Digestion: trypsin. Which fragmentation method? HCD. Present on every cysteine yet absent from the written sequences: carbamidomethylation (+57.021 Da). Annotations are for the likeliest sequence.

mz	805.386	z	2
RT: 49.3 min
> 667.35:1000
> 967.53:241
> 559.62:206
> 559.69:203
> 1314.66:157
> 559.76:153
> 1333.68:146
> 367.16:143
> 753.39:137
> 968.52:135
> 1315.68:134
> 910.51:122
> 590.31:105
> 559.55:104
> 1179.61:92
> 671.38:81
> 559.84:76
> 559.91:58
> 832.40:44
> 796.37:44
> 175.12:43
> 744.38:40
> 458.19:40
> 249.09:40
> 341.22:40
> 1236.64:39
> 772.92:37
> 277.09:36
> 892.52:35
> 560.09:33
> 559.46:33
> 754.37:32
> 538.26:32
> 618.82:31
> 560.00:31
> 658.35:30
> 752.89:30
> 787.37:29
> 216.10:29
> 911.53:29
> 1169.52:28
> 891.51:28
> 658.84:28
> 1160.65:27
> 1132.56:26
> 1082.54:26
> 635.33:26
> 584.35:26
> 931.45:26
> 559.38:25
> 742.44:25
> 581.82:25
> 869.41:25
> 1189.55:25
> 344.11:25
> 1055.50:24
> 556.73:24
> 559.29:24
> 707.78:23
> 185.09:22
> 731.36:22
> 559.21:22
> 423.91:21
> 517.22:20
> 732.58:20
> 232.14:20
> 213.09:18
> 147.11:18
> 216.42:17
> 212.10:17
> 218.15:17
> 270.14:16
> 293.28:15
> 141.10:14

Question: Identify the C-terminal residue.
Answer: Arginine, R.

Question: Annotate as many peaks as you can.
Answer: y1 (175.12) | b2-CH4SO (213.09) | int ASG (216.10) | a2 (249.09) | b2 (277.09) | b4-CH4SO (367.16) | y6 (584.35) | y13²⁺ (590.31) | y14²⁺ (618.82) | y15-H2O²⁺ (658.35) | y15-NH3²⁺ (658.84) | y15²⁺ (667.35) | y7 (671.38) | p-H2O²⁺ (796.37) | y10 (910.51) | y11 (967.53) | y12 (1082.54) | y13 (1179.61) | y14 (1236.64) | y15-H2O (1315.68) | y15 (1333.68)

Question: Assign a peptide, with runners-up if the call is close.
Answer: M(+15.99)EPGPDGPAASGPAAIR (confidence 0.99)